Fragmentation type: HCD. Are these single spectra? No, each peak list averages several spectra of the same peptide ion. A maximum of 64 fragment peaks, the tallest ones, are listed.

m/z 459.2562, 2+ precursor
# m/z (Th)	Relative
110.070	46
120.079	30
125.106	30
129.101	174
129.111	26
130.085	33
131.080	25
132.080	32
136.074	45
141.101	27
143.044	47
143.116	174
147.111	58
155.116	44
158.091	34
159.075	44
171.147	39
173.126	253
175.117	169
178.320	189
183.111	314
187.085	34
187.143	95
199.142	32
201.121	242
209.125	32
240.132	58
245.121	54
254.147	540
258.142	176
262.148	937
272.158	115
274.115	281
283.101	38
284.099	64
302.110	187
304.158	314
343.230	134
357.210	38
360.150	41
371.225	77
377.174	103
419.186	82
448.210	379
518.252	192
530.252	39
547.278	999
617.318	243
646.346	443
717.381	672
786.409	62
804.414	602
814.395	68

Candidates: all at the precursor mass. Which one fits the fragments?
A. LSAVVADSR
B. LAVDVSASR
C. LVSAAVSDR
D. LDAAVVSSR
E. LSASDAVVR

(A)

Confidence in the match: secure, 99%
Explained peaks: imm(R) = 129.111, internal SA-CO = 131.080, y_1-NH3 = 158.091, internal SA = 159.075, internal VV-CO = 171.147, a_2 = 173.126, y_1 = 175.117, b_2-H2O = 183.111, internal VV = 199.142, b_2 = 201.121, internal SAV-H2O = 240.132, y_2-NH3 = 245.121, b_3-H2O = 254.147, internal SAV = 258.142, y_2 = 262.148, b_3 = 272.158, a_4 = 343.230, internal SAVV = 357.210, y_3-NH3 = 360.150, b_4 = 371.225, y_3 = 377.174, y_4 = 448.210, y_5-NH3 = 530.252, y_5 = 547.278, y_6 = 646.346, y_7 = 717.381, y_8-H2O = 786.409, y_8 = 804.414